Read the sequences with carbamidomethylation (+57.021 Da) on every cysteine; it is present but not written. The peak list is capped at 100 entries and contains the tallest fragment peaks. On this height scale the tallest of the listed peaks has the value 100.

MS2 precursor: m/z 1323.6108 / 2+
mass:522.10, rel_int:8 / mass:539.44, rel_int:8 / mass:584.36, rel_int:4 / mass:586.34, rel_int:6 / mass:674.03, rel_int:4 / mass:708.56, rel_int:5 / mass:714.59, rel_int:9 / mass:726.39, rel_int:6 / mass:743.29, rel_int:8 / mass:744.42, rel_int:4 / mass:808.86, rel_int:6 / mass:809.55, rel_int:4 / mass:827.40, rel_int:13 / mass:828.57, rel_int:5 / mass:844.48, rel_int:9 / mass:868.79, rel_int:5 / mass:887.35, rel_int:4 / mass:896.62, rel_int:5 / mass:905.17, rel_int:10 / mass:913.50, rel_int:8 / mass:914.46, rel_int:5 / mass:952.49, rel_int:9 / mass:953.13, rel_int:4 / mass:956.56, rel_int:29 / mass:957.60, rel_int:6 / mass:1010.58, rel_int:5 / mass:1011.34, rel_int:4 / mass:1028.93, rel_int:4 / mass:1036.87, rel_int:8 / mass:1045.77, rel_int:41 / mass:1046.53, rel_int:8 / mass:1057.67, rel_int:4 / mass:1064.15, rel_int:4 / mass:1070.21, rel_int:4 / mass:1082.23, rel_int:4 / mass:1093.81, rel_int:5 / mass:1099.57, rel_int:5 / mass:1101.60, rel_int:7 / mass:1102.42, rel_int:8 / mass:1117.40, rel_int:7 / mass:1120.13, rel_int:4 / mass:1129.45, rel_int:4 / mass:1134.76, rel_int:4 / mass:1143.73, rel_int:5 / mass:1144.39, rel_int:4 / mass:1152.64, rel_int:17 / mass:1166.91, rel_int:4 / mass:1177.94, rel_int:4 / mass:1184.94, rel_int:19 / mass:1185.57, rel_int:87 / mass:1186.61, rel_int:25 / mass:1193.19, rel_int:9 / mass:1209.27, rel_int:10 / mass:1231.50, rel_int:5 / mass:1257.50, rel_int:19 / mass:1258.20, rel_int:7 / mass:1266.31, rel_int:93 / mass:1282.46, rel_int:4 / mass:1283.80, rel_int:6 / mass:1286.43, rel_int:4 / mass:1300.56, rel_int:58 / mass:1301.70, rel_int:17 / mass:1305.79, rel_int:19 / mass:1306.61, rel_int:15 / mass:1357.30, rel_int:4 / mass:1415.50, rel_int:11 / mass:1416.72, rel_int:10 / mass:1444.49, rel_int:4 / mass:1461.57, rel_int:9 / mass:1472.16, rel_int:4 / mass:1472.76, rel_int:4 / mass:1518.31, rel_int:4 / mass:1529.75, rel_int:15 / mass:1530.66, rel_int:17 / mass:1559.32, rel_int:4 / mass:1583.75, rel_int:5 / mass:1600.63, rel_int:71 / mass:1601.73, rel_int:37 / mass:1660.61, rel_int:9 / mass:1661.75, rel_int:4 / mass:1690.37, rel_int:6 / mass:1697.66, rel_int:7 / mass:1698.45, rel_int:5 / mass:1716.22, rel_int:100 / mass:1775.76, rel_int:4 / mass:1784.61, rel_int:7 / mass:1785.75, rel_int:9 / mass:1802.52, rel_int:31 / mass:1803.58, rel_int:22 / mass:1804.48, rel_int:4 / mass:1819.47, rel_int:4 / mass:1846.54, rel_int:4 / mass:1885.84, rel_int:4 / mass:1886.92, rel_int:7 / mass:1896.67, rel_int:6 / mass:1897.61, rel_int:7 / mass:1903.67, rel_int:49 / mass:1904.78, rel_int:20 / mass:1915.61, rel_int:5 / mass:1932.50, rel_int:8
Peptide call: DNLTLWTSDANDDGGDEIKEAAAPK
Confidence: confident, 99%
Calculated monoisotopic mass: 2645.2093 Da | Precursor mass error: -0.8 ppm | Intensity explained: 62% | Bond coverage: 14 of 24 | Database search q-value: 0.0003 | Protein: 14-3-3-like protein GF14-D (GF14D, Q2R2W2) | Location: 236-260 | Organism: Oryza sativa | Measured neutral mass: 2645.207 Da | Order not fixed by the main ion series: T4-L5, S8-D9, G14-D16, E17-I18, E20-K25
Assignments:
mz,ion
1266.31,y(24)²⁺
1185.57,y(12)
1600.63,y(16)
1300.56,y(13)
1903.67,y(19)
1045.77,y(20)²⁺
1601.73,y(16) M+1
1802.52,y(18)
956.56,y(9)
1186.61,y(12) M+1
1803.58,y(18) M+1
1904.78,y(19) M+1
1152.64,y(22)²⁺
1301.70,y(13) M+1
1530.66,y(15) M+1
1529.75,y(15)
827.40,y(8) or b(7)-NH3
1415.50,y(14)
1209.27,y(23)²⁺
1461.57,b(13)
844.48,b(7)
714.59,y(7)
1785.75,y(18)-NH3
952.49,y(19)²⁺
743.29,b(6)
913.50,b(8)-H2O
1117.40,b(10)
1697.66,y(17)-H2O
957.60,y(9) M+1
586.34,y(6)
726.39,b(6)-NH3
1915.61,b(18)-NH3
1231.50,b(11)
1099.57,b(10)-H2O
1444.49,b(13)-NH3
1282.46,y(13)-H2O
744.42,b(6) M+1
1885.84,y(19)-H2O

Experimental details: Source species: Oryza sativa. Experimental condition: material: undifferentiated cultured cells; extract: tryptic digest. The digesting enzyme was trypsin. The instrument was LTQ Orbitrap. MS2 resolution: low (0.5 m/z tolerance).